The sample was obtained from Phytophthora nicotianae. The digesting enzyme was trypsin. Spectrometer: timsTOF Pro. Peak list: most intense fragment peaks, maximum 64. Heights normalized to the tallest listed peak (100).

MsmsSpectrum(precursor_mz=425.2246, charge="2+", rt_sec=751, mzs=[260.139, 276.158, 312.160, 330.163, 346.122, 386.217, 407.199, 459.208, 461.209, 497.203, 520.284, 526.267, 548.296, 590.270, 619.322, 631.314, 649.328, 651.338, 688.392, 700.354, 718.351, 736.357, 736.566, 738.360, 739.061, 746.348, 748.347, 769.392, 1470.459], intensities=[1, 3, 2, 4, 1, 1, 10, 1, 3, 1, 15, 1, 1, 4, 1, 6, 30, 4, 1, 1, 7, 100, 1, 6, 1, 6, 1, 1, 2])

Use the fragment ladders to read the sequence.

The neutral mass is 848.435 Da for the 2+ precursor at m/z 425.2246.

The y-ion series, read from the C-terminus, with a start of 19.018 (water plus a proton):
y2 276.158: +257.140 = a gap (could be E + K, or R + T, in either order)
y3 407.199: +131.041 = M
y4 520.284: +113.085 = L/I
y5 649.328: +129.044 = E
y6 736.357: +87.029 = S
What remains between the final y ion and the whole peptide (MH+)? 113.08 = L/I

The steps fix LSELM[257.140 Da], where a mass stands for residues that they leave open. Mass does not tell L from I, so L stands for either.

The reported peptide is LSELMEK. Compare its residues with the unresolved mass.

257.140 = EK (calculated 257.138)
Whole peptide: calculated 848.431 Da, measured 848.435.

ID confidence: 99%
Identified fragments: y2 at 276.158; b3-H2O at 312.160; y3 at 407.199; internal SELM at 461.209; y4 at 520.284; y5-H2O at 631.314; y5 at 649.328; y6-H2O at 718.351; y6 at 736.357